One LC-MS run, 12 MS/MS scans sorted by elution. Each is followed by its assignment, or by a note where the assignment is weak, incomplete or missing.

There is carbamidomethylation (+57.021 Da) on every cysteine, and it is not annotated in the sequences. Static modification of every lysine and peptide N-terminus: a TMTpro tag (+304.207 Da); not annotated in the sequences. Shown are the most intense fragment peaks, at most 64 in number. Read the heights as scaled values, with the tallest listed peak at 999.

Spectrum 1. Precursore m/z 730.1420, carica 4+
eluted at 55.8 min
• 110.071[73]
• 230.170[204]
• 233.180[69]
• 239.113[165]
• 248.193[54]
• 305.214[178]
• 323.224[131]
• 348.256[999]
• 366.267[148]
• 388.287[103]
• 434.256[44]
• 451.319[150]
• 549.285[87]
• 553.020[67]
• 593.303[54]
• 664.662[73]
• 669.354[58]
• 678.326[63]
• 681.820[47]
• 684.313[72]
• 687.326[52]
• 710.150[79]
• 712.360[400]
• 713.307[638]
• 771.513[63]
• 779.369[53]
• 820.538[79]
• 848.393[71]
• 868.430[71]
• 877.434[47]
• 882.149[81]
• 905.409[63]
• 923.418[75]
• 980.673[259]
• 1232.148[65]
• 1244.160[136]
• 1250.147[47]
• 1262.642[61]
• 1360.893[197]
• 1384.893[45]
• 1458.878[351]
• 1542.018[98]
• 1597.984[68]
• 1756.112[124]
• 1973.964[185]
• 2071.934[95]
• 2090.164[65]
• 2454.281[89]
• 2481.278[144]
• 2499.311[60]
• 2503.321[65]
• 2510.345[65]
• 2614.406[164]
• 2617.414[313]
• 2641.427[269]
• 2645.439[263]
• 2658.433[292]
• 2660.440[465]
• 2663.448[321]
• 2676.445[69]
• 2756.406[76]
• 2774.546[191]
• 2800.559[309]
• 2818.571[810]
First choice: EDETS(ph)TDVDEKPKK
Estimated probability: 70%
Other contenders: EDETST(ph)DVDEKPKK (prob. 15%); EDET(ph)STDVDEKPKK (prob. 5%)
The site of the modification is ambiguous.
From protein: Monocarboxylate transporter 1 (Slc16a1, P53987)
Explained peaks, assuming the first: 305.214 = intact tag; 434.256 = b1; 451.319 = y1; 549.285 = b2; 553.020 = y6+++; 678.326 = b3; 771.513 = y5++; 779.369 = b4; 848.393 = b5-H3PO4; 980.673 = y3; 1542.018 = y5; 1756.112 = y7

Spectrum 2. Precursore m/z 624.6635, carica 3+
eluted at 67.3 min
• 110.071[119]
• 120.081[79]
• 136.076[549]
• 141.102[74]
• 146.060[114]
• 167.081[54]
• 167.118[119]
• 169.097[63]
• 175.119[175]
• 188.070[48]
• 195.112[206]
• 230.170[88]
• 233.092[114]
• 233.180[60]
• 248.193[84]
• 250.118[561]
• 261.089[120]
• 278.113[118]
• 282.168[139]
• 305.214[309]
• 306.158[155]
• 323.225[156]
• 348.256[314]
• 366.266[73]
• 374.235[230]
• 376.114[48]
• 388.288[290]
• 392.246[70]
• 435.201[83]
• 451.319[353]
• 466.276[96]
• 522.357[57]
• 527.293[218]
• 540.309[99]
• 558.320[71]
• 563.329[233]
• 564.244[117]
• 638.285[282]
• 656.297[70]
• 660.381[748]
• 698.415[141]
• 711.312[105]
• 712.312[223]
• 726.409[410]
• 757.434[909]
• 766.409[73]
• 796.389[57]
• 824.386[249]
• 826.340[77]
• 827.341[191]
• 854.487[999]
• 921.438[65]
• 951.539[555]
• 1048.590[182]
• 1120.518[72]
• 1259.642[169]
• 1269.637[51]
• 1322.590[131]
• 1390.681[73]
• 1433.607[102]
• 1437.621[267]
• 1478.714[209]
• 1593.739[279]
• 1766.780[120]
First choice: SPS(ph)PAPPPPPPPPPR
Estimated probability: 60%
Other contenders: S(ph)PSPAPPPPPPPPPR (prob. 40%)
The site of the modification is ambiguous.
From protein: Serine and arginine repetitive matrix 1 (Srrm1, F7FND9)
Explained peaks, assuming the first: 141.102 = int PA-CO; 167.118 = int PP-CO; 169.097 = int PA; 175.119 = y1; 195.112 = int PP; 282.168 = y5++; 305.214 = intact tag; 392.246 = b1; 466.276 = y4; 558.320 = b3-H3PO4; 563.329 = y5; 638.285 = b3-H2O; 656.297 = b3; 660.381 = y6; 726.409 = b5-H3PO4; 757.434 = y7; 796.389 = a5; 824.386 = b5; 854.487 = y8; 921.438 = b6; 951.539 = y9; 1048.590 = y10

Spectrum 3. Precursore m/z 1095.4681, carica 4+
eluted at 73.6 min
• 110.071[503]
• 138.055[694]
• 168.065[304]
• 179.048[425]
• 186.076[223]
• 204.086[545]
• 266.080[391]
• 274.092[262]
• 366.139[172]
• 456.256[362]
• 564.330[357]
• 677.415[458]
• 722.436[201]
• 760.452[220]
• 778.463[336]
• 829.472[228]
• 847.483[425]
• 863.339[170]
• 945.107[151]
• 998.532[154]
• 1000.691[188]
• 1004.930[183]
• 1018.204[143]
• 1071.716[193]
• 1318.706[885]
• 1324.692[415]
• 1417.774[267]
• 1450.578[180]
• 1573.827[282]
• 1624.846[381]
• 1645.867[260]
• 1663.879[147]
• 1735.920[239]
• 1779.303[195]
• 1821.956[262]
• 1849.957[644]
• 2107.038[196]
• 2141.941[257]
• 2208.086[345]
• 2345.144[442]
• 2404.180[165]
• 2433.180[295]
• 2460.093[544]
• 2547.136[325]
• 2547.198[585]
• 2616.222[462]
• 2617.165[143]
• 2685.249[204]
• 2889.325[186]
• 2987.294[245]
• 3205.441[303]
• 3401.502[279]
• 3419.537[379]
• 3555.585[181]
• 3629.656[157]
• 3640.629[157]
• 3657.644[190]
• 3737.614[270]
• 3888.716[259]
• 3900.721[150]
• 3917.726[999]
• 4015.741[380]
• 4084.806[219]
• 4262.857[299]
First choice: TASLTSASSVDGSRPQPCTHSDS(ph)SEGMGQVNHTMEVSC
Estimated probability: 35%
Other contenders: TASLTSASSVDGSRPQPCTHSDSS(ph)EGMGQVNHTMEVSC (prob. 25%); TASLTSASSVDGSRPQPCTHS(ph)DSSEGMGQVNHTMEVSC (prob. 25%)
The site of the modification is ambiguous.
From protein: Protein NDRG4 (Ndrg4, Q9Z2L9)
Explained peaks, assuming the first: 110.071 = immonium H; 179.048 = y1; 266.080 = y2; 564.330 = b3; 677.415 = b4; 760.452 = b5-H2O; 778.463 = b5; 847.483 = b6-H2O; 863.339 = y7; 1324.692 = b11; 1624.846 = b14; 1821.956 = a16; 1849.957 = b16; 2107.038 = b18; 2208.086 = b19; 2345.144 = b20; 2547.198 = b22; 2616.222 = b23-H3PO4; 2889.325 = b26-H3PO4; 2987.294 = b26; 3205.441 = b29-H3PO4; 3555.585 = b32-H3PO4; 3737.614 = b33-NH3

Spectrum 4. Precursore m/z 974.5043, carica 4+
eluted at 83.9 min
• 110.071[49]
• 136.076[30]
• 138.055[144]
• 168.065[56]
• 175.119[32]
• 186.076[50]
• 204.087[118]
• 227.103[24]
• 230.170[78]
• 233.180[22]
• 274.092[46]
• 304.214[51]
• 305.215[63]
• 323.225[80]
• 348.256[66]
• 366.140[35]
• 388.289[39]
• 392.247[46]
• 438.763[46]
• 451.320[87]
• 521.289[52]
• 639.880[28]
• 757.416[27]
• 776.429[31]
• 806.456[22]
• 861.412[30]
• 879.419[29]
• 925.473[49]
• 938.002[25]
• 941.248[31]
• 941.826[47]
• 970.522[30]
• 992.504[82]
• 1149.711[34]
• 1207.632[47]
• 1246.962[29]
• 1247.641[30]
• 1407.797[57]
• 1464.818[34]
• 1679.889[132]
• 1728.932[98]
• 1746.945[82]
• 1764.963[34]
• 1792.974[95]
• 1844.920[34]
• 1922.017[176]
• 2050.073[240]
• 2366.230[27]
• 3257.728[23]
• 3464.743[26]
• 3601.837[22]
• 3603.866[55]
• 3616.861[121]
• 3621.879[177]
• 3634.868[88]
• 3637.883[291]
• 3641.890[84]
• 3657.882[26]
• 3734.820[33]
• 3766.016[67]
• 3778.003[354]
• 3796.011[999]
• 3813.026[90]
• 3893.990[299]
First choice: SEPVKEEGSELEQPFAQATS(ph)SVGPDRK
Estimated probability: 40%
Other contenders: SEPVKEEGSELEQPFAQATSS(ph)VGPDRK (prob. 30%); SEPVKEEGSELEQPFAQAT(ph)SSVGPDRK (prob. 20%)
The site of the modification is ambiguous.
Explained peaks, assuming the first: 304.214 = y2++; 305.215 = intact tag; 392.247 = b1; 438.763 = y5++; 451.320 = y1; 521.289 = b2; 639.880 = b6++; 776.429 = b9++; 938.002 = y15-H3PO4++; 1149.711 = b5; 1247.641 = b17++; 1407.797 = b7; 1464.818 = b8; 1746.945 = y14-H3PO4; 1844.920 = y14; 2366.230 = b16

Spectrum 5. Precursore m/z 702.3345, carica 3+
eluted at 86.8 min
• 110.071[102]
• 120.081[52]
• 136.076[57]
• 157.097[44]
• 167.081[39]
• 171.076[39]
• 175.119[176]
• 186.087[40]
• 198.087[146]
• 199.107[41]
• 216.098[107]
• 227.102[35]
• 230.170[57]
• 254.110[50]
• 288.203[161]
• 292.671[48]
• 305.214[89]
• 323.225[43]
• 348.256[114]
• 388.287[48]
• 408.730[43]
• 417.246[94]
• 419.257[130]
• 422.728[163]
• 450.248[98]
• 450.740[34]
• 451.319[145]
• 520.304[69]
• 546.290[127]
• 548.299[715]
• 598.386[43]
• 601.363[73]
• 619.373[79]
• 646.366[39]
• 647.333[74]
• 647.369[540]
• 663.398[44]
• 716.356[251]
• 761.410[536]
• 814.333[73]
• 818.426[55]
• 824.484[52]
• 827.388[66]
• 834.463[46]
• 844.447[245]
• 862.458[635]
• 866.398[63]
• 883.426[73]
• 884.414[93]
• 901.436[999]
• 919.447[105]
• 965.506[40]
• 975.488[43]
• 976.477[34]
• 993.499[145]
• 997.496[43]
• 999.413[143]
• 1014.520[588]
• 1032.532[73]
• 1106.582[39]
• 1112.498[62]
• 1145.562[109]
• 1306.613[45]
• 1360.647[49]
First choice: NEVNTMLGQS(ph)TEELR
Estimated probability: 95%
Matched intensity: 76%; Residues the ladder does not order: G8-Q9
Explained peaks: 175.119 = y1; 186.087 = int GQ; 198.087 = int NT-H2O; 216.098 = int NT; 288.203 = y2; 305.214 = intact tag; 417.246 = y3; 419.257 = b1; 520.304 = a2; 546.290 = y4; 548.299 = b2; 619.373 = a3; 647.333 = y5; 647.369 = b3; 716.356 = y6-H3PO4; 761.410 = b4; 814.333 = y6; 834.463 = a5; 844.447 = b5-H2O; 862.458 = b5; 901.436 = y8-H3PO4; 965.506 = a6; 975.488 = b6-H2O; 976.477 = b6-NH3; 993.499 = b6; 999.413 = y8; 1014.520 = y9-H3PO4; 1106.582 = b7; 1112.498 = y9; 1145.562 = y10-H3PO4; 1360.647 = y12-H3PO4

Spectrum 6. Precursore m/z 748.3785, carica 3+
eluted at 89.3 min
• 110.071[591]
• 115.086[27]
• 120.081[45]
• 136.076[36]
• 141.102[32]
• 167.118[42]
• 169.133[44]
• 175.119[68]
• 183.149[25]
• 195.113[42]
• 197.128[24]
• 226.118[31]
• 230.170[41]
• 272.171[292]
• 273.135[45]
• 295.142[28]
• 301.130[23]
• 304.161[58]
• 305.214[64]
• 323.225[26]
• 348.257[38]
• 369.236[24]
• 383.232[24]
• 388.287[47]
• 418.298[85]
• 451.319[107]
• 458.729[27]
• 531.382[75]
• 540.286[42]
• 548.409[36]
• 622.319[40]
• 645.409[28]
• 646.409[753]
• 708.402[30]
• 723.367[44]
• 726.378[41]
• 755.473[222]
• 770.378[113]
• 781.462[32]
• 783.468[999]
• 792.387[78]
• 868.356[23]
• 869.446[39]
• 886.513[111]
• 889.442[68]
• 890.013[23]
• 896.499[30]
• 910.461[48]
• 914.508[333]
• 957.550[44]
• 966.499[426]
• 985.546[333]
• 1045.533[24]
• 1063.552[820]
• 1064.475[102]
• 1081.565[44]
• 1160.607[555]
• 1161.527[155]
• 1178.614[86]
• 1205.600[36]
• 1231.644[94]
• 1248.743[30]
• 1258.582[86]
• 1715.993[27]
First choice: LLDHMAPPPVTEQAS(ph)PR
Estimated probability: 98%
Matched intensity: 83%; From protein: Sprouty RTK signaling antagonist 4 (Spry4, D3ZJA3); Residues the ladder does not order: P9-V10, T11-S15
Explained peaks: 110.071 = immonium H; 167.118 = int PP-CO; 169.133 = int PV-CO; 175.119 = y1; 195.113 = int PP; 197.128 = int PV; 272.171 = y2; 305.214 = intact tag; 383.232 = b4-H2O++; 418.298 = b1; 531.382 = b2; 540.286 = y5-H3PO4; 646.409 = b3; 755.473 = a4; 770.378 = y7-H3PO4; 783.468 = b4; 868.356 = y7; 869.446 = y8-H3PO4; 886.513 = a5; 896.499 = b5-H2O; 914.508 = b5; 957.550 = a6; 966.499 = y9-H3PO4; 985.546 = b6; 1063.552 = y10-H3PO4; 1064.475 = y9; 1160.607 = y11-H3PO4; 1161.527 = y10; 1231.644 = y12-H3PO4; 1258.582 = y11

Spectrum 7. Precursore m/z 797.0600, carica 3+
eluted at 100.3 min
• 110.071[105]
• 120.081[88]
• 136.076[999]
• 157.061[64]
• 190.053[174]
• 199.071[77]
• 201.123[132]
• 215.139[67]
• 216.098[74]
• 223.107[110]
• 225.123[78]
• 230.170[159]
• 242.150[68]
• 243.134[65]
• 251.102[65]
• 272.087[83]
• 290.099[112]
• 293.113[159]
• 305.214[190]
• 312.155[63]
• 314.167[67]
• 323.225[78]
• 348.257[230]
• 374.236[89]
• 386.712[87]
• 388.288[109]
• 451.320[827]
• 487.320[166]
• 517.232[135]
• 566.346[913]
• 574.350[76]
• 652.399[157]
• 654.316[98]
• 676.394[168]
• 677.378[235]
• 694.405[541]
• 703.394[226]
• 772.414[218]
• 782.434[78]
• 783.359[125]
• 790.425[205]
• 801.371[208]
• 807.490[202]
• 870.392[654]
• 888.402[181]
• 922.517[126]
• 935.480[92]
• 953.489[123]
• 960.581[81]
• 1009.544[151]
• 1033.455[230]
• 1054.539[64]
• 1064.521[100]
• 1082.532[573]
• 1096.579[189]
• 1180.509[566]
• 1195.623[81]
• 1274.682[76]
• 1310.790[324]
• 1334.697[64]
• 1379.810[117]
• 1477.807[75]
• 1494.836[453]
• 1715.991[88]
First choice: S(ph)LSESYELSSDLQDK
Estimated probability: 98%
Matched intensity: 71%; From protein: IQ motif and SEC7 domain-containing protein 1 (Iqsec1, A0A0G2JUG7); Residues the ladder does not order: S1-E4, Y6-E7
Explained peaks: 136.076 = immonium Y; 201.123 = int LS; 215.139 = int EL-CO; 223.107 = int SY-CO; 225.123 = int EL-H2O; 242.150 = int LQ; 243.134 = int EL; 251.102 = int SY; 272.087 = int SSD-H2O; 290.099 = int SSD; 293.113 = int YE; 305.214 = intact tag; 451.320 = y1; 487.320 = b2-H3PO4; 566.346 = y2; 574.350 = b3-H3PO4; 654.316 = b3-H2O; 676.394 = y3-H2O; 677.378 = y3-NH3; 694.405 = y3; 703.394 = b4-H3PO4; 783.359 = b4-H2O; 790.425 = b5-H3PO4; 801.371 = b4; 807.490 = y4; 870.392 = b5-H2O; 888.402 = b5; 922.517 = y5; 953.489 = b6-H3PO4; 1009.544 = y6; 1033.455 = b6-H2O; 1082.532 = b7-H3PO4; 1096.579 = y7; 1180.509 = b7; 1195.623 = b8-H3PO4

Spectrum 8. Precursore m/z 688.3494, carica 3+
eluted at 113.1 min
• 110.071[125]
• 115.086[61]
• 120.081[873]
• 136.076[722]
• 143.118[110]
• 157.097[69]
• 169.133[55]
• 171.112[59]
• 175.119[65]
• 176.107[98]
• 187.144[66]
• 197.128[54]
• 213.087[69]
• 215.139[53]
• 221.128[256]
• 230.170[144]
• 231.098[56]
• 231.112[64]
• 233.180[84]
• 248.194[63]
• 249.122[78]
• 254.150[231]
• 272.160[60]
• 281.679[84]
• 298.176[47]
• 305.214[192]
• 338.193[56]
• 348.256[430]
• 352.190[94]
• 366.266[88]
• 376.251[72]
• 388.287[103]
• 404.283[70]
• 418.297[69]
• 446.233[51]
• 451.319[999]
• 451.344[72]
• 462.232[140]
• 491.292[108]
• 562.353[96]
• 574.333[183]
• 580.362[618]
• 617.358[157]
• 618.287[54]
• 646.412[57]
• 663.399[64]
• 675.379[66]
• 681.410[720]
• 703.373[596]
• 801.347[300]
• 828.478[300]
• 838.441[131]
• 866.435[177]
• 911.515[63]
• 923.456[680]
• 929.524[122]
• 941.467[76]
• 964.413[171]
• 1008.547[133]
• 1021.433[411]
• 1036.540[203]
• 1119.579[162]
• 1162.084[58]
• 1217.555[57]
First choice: WT(ph)EYGLTFTEK
Estimated probability: 99%
Matched intensity: 75%; From protein: Non-selective voltage-gated ion channel VDAC1 (Vdac1, Q9Z2L0); Residues the ladder does not order: T2-E3
Explained peaks: 120.081 = immonium F; 136.076 = immonium Y; 143.118 = int GL-CO; 171.112 = int GL; 187.144 = int LT-CO; 197.128 = int LT-H2O; 213.087 = int TE-H2O; 215.139 = int LT; 221.128 = int TF-CO; 231.098 = int TE; 231.112 = int TF-H2O; 249.122 = int TF; 254.150 = int GLT-H2O; 272.160 = int GLT; 281.679 = y2-H2O++; 305.214 = intact tag; 451.319 = y1; 491.292 = b1; 562.353 = y2-H2O; 574.333 = b2-H3PO4; 580.362 = y2; 663.399 = y3-H2O; 681.410 = y3; 703.373 = b3-H3PO4; 801.347 = b3; 828.478 = y4; 866.435 = b4-H3PO4; 911.515 = y5-H2O; 923.456 = b5-H3PO4; 929.524 = y5; 964.413 = b4; 1021.433 = b5; 1036.540 = b6-H3PO4; 1217.555 = b7-H2O

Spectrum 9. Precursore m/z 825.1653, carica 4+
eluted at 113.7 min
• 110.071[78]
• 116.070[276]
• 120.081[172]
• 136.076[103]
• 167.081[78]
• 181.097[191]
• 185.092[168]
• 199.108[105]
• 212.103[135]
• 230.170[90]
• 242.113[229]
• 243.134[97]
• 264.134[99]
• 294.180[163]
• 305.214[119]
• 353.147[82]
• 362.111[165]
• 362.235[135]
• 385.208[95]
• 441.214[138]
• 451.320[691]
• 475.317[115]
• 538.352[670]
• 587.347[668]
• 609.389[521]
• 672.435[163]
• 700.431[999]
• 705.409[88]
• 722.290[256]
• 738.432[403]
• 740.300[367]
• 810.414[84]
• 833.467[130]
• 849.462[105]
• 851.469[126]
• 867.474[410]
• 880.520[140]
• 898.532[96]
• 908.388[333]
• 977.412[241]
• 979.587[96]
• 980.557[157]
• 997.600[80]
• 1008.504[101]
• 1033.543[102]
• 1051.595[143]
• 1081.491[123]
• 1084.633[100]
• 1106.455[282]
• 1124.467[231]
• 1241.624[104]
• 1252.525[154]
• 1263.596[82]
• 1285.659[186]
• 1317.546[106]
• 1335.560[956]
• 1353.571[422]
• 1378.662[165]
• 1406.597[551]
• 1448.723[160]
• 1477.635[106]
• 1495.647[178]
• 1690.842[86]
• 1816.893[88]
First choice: GPQLPTVSPSPPVM(ox)IPTVPHAEYIEGS(ph)P
Estimated probability: 45%
Other contenders: GPQLPTVSPS(ph)PPVM(ox)IPTVPHAEYIEGSP (prob. 35%); GPQLPTVS(ph)PSPPVM(ox)IPTVPHAEYIEGSP (prob. 5%)
The site of the modification is ambiguous.
From protein: Microtubule-associated protein 6 (Map6, Q63560)
Explained peaks, assuming the first: 110.071 = immonium H; 116.070 = y1; 136.076 = immonium Y; 185.092 = y2-H3PO4; 242.113 = y3-H3PO4; 294.180 = int PPV; 305.214 = intact tag; 362.235 = b1; 385.208 = int PTVS; 441.214 = int PPVM(ox); 587.347 = b3; 672.435 = a4; 700.431 = b4; 880.520 = b6-H2O; 898.532 = b6; 979.587 = b7-H2O; 997.600 = b7; 1081.491 = y10-H3PO4; 1084.633 = b8; 1378.662 = y13-H3PO4

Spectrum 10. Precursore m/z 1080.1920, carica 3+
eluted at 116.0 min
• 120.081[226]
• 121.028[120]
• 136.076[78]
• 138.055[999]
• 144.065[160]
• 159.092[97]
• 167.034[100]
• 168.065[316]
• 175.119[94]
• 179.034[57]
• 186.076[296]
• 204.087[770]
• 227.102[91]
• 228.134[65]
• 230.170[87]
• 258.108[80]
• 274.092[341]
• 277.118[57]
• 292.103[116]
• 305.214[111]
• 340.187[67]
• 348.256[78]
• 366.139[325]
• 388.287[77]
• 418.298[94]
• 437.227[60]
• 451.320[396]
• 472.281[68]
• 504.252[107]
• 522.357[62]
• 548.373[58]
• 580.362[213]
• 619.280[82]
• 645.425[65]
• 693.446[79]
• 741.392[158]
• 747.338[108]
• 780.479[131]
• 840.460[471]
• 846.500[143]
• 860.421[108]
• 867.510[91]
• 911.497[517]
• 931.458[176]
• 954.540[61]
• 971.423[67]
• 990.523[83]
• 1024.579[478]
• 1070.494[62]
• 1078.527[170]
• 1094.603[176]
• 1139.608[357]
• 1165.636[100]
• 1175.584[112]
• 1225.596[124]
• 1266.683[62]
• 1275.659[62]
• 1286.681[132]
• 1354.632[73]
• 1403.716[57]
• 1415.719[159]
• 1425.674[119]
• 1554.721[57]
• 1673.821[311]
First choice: LCYVALDFEQEMATAAS(ph)SSSLEK
Estimated probability: 95%
Matched intensity: 38%; Residues the ladder does not order: C2-Y3, Q10-S17
Explained peaks: 120.081 = immonium F; 136.076 = immonium Y; 305.214 = intact tag; 418.298 = b1; 451.320 = y1; 580.362 = y2; 693.446 = y3; 741.392 = b3; 780.479 = y4; 840.460 = b4; 867.510 = y5; 911.497 = b5; 954.540 = y6; 1024.579 = b6; 1094.603 = y8-H3PO4; 1139.608 = b7; 1165.636 = y9-H3PO4; 1266.683 = y10-H3PO4; 1286.681 = b8; 1415.719 = b9

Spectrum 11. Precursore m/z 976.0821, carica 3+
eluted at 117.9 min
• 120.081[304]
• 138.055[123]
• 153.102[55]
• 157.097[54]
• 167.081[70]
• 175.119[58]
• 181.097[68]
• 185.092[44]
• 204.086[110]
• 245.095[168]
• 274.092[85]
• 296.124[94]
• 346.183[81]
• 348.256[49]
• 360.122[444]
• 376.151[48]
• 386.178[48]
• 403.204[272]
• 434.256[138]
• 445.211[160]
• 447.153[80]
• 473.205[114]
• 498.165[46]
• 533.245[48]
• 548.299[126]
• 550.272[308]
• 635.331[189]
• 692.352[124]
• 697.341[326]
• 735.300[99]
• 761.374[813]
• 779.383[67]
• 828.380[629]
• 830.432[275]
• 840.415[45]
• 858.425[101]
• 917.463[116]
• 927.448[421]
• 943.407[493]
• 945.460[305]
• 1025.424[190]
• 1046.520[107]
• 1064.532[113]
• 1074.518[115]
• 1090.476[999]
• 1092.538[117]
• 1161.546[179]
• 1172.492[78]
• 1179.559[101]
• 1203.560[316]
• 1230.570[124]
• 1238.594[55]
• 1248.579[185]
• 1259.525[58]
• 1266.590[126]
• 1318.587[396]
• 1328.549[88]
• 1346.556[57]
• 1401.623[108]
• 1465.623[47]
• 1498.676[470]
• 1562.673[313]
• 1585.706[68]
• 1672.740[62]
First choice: EGGSGS(ph)PSFSSPM(ox)DIFDMFFGGGGR
Estimated probability: 85%
Other contenders: EGGSGSPS(ph)FSSPM(ox)DIFDMFFGGGGR (prob. 15%)
The site of the modification is ambiguous.
Matched intensity: 76%; From protein: DnaJ (Hsp40) homolog, subfamily A, member 4 (Dnaja4, Q4QR73); Residues the ladder does not order: S6-S11
Explained peaks, assuming the first: 120.081 = immonium F; 157.097 = int PS-CO; 167.081 = int PS-H2O; 175.119 = y1; 185.092 = int PS; 245.095 = int PM(ox); 346.183 = y4; 360.122 = int PM(ox)D; 376.151 = int M(ox)DI; 386.178 = y5-NH3; 403.204 = y5; 434.256 = b1; 447.153 = int SPM(ox)D; 473.205 = int PM(ox)DI; 533.245 = y6-NH3; 548.299 = b3; 550.272 = y6; 635.331 = b4; 692.352 = b5; 697.341 = y7; 735.300 = int PM(ox)DIFD; 761.374 = b6-H3PO4; 828.380 = y8; 858.425 = b7-H3PO4; 943.407 = y9; 945.460 = b8-H3PO4; 1025.424 = b8-H2O; 1090.476 = y10; 1172.492 = b9-H2O; 1179.559 = b10-H3PO4; 1203.560 = y11; 1259.525 = b10-H2O; 1266.590 = b11-H3PO4; 1318.587 = y12; 1346.556 = b11-H2O; 1401.623 = y13-CH4SO; 1465.623 = y13; 1498.676 = y14-CH4SO; 1562.673 = y14; 1585.706 = y15-CH4SO; 1672.740 = y16-CH4SO

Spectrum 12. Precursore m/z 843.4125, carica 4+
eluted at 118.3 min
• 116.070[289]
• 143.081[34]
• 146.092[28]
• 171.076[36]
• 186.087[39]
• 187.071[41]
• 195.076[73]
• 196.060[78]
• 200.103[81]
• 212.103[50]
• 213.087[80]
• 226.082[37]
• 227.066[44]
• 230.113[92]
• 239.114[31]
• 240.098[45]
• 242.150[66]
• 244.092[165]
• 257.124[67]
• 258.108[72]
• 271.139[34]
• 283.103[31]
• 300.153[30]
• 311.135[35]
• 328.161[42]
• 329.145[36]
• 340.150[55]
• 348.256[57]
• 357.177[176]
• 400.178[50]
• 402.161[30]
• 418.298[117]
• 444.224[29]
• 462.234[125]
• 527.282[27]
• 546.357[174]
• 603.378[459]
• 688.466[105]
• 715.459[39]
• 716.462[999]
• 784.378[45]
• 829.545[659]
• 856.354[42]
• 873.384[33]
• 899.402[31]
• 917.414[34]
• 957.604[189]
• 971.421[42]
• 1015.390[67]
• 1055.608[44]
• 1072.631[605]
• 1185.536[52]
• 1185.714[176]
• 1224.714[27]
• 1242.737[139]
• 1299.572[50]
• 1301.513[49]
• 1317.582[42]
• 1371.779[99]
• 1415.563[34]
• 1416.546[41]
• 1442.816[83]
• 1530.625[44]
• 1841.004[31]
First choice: LQGLLQDLGEAAAQQPPPTS(ph)PGWDTGQNP
Estimated probability: 90%
Other contenders: LQGLLQDLGEAAAQQPPPT(ph)SPGWDTGQNP (prob. 10%)
The site of the modification is ambiguous.
Matched intensity: 82%; Residues the ladder does not order: A12-Q15, P16-S20, P21-Q27
Explained peaks, assuming the first: 116.070 = y1; 143.081 = int AA; 186.087 = int QG; 187.071 = int GE; 200.103 = int AQ; 212.103 = y2-H2O; 213.087 = y2-NH3; 230.113 = y2; 240.098 = int GEA-H2O; 242.150 = int LQ; 244.092 = int QD; 257.124 = int QQ; 258.108 = int GEA; 271.139 = int AAQ; 300.153 = int LGE; 328.161 = int AQQ; 329.145 = int GEAA; 357.177 = int LQD; 402.161 = int DTGQ; 418.298 = b1; 546.357 = b2; 603.378 = b3; 688.466 = a4; 716.462 = b4; 829.545 = b5; 856.354 = y8-H2O; 957.604 = b6; 971.421 = y9; 1055.608 = b7-NH3; 1072.631 = b7; 1185.714 = b8; 1242.737 = b9; 1371.779 = b10; 1415.563 = y13-H2O; 1416.546 = y13-NH3; 1442.816 = b11; 1530.625 = y14; 1841.004 = b15

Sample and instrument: The sample is from Rattus norvegicus. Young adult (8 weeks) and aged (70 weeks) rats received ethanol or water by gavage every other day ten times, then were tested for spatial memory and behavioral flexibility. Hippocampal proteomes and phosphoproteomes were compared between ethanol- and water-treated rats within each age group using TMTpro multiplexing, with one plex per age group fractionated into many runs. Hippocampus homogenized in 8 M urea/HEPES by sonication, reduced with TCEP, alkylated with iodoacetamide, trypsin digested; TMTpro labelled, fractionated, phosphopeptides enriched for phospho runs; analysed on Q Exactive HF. Sample details: material: hippocampus; time: aged (70 weeks old at start); extract: phosphopeptide enrichment; tmt mix: ethanol gavage and water gavage rats; fraction: 5. Digestion enzyme: trypsin. Instrument for these spectra: Q Exactive HF.